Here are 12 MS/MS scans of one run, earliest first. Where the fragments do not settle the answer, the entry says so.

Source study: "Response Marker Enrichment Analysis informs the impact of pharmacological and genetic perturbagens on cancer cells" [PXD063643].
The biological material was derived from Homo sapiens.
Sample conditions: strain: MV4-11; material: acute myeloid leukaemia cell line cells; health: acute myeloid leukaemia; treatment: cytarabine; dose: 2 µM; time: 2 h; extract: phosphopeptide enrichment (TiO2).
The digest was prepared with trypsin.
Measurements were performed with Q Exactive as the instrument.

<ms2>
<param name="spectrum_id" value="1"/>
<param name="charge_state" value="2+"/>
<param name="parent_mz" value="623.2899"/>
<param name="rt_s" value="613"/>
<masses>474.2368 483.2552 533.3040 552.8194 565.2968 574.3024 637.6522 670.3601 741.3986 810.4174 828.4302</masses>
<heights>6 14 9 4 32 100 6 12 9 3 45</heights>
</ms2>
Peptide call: S(ph)LHSAHSLASR
Match probability: 0.99
Alternative assignments: none
Calculated mass: 1244.5663 Da
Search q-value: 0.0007
Fragment ions: [(574.3024, "parent-98^2+"), (828.4302, "y8"), (670.3601, "y6"), (533.3040, "y5"), (741.3986, "y7"), (474.2368, "y9-18^2+"), (810.4174, "y8-18")]

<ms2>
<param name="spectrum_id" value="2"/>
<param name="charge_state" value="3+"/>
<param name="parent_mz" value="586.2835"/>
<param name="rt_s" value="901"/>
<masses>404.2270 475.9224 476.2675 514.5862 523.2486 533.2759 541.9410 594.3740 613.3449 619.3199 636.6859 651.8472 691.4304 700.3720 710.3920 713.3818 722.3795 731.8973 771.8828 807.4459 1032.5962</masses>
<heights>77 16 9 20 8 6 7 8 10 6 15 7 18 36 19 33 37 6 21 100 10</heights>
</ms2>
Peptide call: QSPGSTS(ph)PKPPHTLSR
Match probability: 0.50
Alternative assignments: QSPGS(ph)TSPKPPHTLSR (0.15); QS(ph)PGSTSPKPPHTLSR (0.10); QSPGST(ph)SPKPPHTLSR (0.10)
Positional isomers that this scan does not fully resolve.
Fragment ions (best match): [(807.4459, "y7"), (404.2270, "y7^2+"), (722.3795, "y14-98^2+"), (514.5862, "y14^3+"), (710.3920, "y6"), (1032.5962, "y9"), (613.3449, "y5")]

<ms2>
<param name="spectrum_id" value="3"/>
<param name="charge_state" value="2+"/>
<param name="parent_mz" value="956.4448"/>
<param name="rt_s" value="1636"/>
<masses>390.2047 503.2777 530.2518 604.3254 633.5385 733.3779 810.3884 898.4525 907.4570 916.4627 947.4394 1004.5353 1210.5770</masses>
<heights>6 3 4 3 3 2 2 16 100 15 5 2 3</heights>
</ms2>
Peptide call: ASQSRPNS(ph)SALETLGGEK
Match probability: 0.30
Alternative assignments: ASQS(ph)RPNSSALETLGGEK (0.30); AS(ph)QSRPNSSALETLGGEK (0.25)
Positional isomers that this scan does not fully resolve.
Fragment ions (best match): [(907.4570, "parent-98^2+"), (390.2047, "y4"), (947.4394, "parent-18^2+"), (503.2777, "y5"), (1210.5770, "b12-98"), (604.3254, "y6"), (1004.5353, "y10"), (810.3884, "b8-98"), (733.3779, "y7")]

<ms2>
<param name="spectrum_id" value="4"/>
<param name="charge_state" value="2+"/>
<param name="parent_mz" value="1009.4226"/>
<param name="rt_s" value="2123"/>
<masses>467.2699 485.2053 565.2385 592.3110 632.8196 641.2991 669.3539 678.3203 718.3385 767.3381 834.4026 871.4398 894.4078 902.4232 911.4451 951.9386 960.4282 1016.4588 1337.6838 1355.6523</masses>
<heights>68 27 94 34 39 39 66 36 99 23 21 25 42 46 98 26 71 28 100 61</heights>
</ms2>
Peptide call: (pyro)-QNTASPGS(ph)PVNSHLPGS(ph)PK
Match probability: 0.85
Alternative assignments: other (0.15)
Calculated mass: 2016.8344 Da
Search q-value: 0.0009
Fragment ions: [(718.3385, "y14-98^2+"), (565.2385, "y5"), (960.4282, "parent-98^2+"), (467.2699, "y5-98"), (1355.6523, "b14-98"), (902.4232, "y8"), (641.2991, "y12-98^2+"), (678.3203, "y6"), (1016.4588, "y9"), (485.2053, "b5"), (767.3381, "y14^2+")]

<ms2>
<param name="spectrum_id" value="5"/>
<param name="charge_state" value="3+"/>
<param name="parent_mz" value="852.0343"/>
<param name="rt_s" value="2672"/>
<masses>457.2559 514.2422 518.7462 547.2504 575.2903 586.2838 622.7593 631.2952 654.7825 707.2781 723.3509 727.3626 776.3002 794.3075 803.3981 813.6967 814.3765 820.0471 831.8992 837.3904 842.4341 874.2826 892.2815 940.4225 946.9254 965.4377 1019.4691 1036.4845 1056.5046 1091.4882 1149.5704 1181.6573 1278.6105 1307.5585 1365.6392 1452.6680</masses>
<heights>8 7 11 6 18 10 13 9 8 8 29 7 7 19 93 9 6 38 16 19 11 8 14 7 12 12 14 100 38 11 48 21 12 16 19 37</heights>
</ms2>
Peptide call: SS(ph)DKFC(cam)SPISSELAQNHEFYK
Match probability: 0.50
Alternative assignments: SSDKFC(cam)S(ph)PISSELAQNHEFYK (0.35); S(ph)SDKFC(cam)SPISSELAQNHEFYK (0.10)
Positional isomers that this scan does not fully resolve.
Fragment ions (best match): [(1036.4845, "y8"), (1149.5704, "y9"), (1452.6680, "y12"), (723.3509, "y5"), (837.3904, "y6"), (1365.6392, "y11"), (794.3075, "b7-98"), (575.2903, "y9^2+"), (1307.5585, "b12-98"), (831.8992, "y14^2+"), (1019.4691, "y8-17"), (892.2815, "b7"), (946.9254, "y16-17^2+"), (965.4377, "y7"), (1278.6105, "y10"), (1091.4882, "b10-98"), (518.7462, "y8^2+"), (586.2838, "y4"), (631.2952, "y10-17^2+"), (874.2826, "b7-18"), (707.2781, "b6-98"), (547.2504, "b5-98")]

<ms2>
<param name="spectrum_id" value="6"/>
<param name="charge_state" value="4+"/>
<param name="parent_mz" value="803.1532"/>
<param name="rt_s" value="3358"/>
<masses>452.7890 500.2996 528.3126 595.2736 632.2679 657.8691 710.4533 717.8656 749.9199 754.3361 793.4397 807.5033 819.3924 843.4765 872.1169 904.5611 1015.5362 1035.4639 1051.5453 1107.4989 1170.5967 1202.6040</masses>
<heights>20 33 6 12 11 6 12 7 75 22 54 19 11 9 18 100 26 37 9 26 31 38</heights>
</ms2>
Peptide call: LFAPVPFPS(ph)GSTEDVSPSGPQQPPPLPQKK
Match probability: 0.40
Alternative assignments: LFAPVPFPSGS(ph)TEDVSPSGPQQPPPLPQKK (0.30); LFAPVPFPSGST(ph)EDVSPSGPQQPPPLPQKK (0.10); other (0.20)
Positional isomers that this scan does not fully resolve.
Fragment ions (best match): [(904.5611, "y8"), (749.9199, "y14^2+"), (793.4397, "y15^2+"), (1170.5967, "y23-98^2+"), (1015.5362, "y19^2+"), (452.7890, "y8^2+"), (807.5033, "y7"), (710.4533, "y6"), (657.8691, "y12^2+"), (528.3126, "b5")]

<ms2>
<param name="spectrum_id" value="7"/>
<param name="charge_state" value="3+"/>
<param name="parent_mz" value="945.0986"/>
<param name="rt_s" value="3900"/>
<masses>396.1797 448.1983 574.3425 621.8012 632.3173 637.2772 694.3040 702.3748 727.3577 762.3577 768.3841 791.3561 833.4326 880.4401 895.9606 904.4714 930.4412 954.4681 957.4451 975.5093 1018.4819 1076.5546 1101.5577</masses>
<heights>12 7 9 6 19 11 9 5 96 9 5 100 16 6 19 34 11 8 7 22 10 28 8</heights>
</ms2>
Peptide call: YHFSNLVS(ph)PTNLSQFNLPGPSM(ox)MR
Match probability: 0.40
Alternative assignments: YHFSNLVS(ph)PTNLSQFNLPGPSMM(ox)R (0.40); other (0.20)
Positional isomers that this scan does not fully resolve.
Fragment ions (best match): [(791.3561, "y7"), (727.3577, "y7-64"), (396.1797, "y7^2+"), (930.4412, "b8-98"), (637.2772, "y5"), (1018.4819, "y9"), (762.3577, "b6"), (694.3040, "y6"), (1101.5577, "y10-64"), (448.1983, "b3"), (621.8012, "b11-98^2+")]

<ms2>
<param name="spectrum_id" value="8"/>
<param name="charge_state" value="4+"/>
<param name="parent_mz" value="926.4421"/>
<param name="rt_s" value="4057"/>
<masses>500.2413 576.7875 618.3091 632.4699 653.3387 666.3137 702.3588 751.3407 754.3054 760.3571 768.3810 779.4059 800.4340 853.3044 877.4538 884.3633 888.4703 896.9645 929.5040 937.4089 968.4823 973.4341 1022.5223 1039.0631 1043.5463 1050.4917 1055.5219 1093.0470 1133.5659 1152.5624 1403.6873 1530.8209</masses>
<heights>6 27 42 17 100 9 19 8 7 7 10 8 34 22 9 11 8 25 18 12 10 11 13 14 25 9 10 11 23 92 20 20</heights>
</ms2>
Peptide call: ESQLAHIKDEPPPLS(ph)PAPLTPAT(ph)PSSLDPFFSR
Match probability: 0.85
Alternative assignments: other (0.15)
Calculated mass: 3701.7420 Da
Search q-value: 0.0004
Fragment ions: [(653.3387, "y5"), (1152.5624, "y10"), (618.3091, "y11-98^2+"), (576.7875, "y10^2+"), (896.9645, "b17-98^2+"), (1133.5659, "b10-18"), (1403.6873, "y13-98"), (702.3588, "y13-98^2+"), (1022.5223, "b9"), (1093.0470, "b20-17^2+"), (1055.5219, "y9"), (968.4823, "y8"), (768.3810, "y6"), (666.3137, "b6"), (751.3407, "y13^2+"), (779.4059, "b7")]

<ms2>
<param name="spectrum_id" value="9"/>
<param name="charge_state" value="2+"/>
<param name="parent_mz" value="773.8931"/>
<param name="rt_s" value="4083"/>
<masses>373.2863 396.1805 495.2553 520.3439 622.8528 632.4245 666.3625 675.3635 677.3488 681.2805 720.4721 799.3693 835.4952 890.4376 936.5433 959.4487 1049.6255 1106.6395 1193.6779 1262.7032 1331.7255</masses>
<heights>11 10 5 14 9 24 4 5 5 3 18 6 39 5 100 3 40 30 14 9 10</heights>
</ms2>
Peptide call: VSS(ph)SGLTDSLFILK
Match probability: 0.65
Alternative assignments: VS(ph)SSGLTDSLFILK (0.35)
Positional isomers that this scan does not fully resolve.
Fragment ions (best match): [(936.5433, "y8"), (1049.6255, "y9"), (835.4952, "y7"), (1106.6395, "y10"), (720.4721, "y6"), (520.3439, "y4"), (1193.6779, "y11"), (373.2863, "y3"), (1262.7032, "y12-98"), (675.3635, "y13-98^2+")]

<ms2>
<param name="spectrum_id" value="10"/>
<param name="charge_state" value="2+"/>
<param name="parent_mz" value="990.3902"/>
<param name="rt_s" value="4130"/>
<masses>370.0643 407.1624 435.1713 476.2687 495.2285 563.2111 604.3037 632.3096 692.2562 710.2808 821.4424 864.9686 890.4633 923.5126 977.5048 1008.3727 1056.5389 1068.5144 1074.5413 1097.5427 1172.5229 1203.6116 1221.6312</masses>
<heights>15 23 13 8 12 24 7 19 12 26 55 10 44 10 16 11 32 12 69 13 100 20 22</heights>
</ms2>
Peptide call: S(ph)SDYQFPSS(ph)PFTDTLK
Match probability: 0.40
Alternative assignments: SS(ph)DYQFPSS(ph)PFTDTLK (0.35); S(ph)SDYQFPS(ph)SPFTDTLK (0.05); other (0.20)
Positional isomers that this scan does not fully resolve.
Fragment ions (best match): [(1172.5229, "y10"), (1074.5413, "y10-98"), (821.4424, "y7"), (890.4633, "y8-98"), (710.2808, "b6-98"), (563.2111, "b5-98"), (1221.6312, "y11-98"), (977.5048, "y9-98"), (370.0643, "b3"), (476.2687, "y4")]

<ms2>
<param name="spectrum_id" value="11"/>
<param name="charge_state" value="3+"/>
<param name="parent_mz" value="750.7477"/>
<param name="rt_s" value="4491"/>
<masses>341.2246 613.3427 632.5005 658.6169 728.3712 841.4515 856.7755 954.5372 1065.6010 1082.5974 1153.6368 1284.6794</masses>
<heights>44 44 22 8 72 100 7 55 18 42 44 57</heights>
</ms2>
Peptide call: NILVGTTGPIMAQLLDNNLPR
Match probability: 0.90
Alternative assignments: none
Calculated mass: 2249.2202 Da
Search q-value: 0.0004
Fragment ions: [(841.4515, "y7"), (728.3712, "y6"), (1284.6794, "y11"), (954.5372, "y8"), (1153.6368, "y10"), (613.3427, "y5"), (1082.5974, "y9")]

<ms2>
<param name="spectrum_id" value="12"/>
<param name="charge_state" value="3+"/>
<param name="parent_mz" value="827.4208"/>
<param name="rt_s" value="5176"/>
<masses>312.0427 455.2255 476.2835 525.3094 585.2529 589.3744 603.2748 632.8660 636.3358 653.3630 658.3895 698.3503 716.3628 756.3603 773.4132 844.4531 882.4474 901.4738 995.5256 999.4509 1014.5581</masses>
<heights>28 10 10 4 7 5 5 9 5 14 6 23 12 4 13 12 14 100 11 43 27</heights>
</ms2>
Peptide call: QLTEMLPSILNQLGADS(ph)LTSLR
Match probability: 0.80
Alternative assignments: QLTEMLPSILNQLGADSLTS(ph)LR (0.05); other (0.15)
Positional isomers that this scan does not fully resolve.
Fragment ions (best match): [(901.4738, "y9-98"), (999.4509, "y9"), (1014.5581, "y10-98"), (698.3503, "b6-18"), (882.4474, "b8-18"), (653.3630, "int(PSILNQ)"), (773.4132, "y7-98"), (844.4531, "y8-98"), (716.3628, "b6"), (995.5256, "b9-18"), (476.2835, "y4"), (658.3895, "y6-98"), (603.2748, "b5"), (589.3744, "y5"), (756.3603, "y6")]